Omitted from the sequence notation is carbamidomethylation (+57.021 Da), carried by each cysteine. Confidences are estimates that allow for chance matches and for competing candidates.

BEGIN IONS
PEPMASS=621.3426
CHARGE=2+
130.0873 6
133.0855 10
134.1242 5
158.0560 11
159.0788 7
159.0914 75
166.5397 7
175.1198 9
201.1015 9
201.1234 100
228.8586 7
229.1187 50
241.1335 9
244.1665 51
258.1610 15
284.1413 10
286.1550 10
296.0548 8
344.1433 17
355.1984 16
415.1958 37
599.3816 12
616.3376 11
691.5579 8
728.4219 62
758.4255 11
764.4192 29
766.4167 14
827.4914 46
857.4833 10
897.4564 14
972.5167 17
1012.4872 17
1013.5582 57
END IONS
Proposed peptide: VEWVEIIEPK
Estimated confidence: 0.99
Lower-ranked matches: none in contention
Mods: none | Chemical formula: C59H92N12O17 | Monoisotopic mass: 1240.6703 Da | Precursor error: +0.2 ppm | Explained intensity: 69% | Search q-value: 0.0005 | Order not shown by the fragments: V1-E2, I6-E8, P9-K10
Labelled peaks: 130.09 [y1-NH3] | 159.09 [Imm-W] | 201.12 [a2] | 229.12 [b2] | 244.17 [y2] | 258.16 [internal WV-CO] | 286.16 [internal WV] | 355.20 [y3-H2O] | 415.20 [b3] | 599.38 [y5] | 728.42 [y6] | 827.49 [y7] | 1013.56 [y8]

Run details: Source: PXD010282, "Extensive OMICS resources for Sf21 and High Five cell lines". Species listed for the study: Spodoptera frugiperda and Trichoplusia ni. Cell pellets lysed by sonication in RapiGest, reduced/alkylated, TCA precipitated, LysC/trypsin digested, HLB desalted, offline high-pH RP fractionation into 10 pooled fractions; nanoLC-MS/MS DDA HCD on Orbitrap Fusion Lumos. Experimental condition: strain: High Five; material: cells; extract: tryptic peptides, high pH reversed-phase prefractionated; method: MaxQuant Andromeda peak list, HCD FTMS. Peptides were generated by digestion with trypsin. Note that fragments of known charge are reported as if singly charged.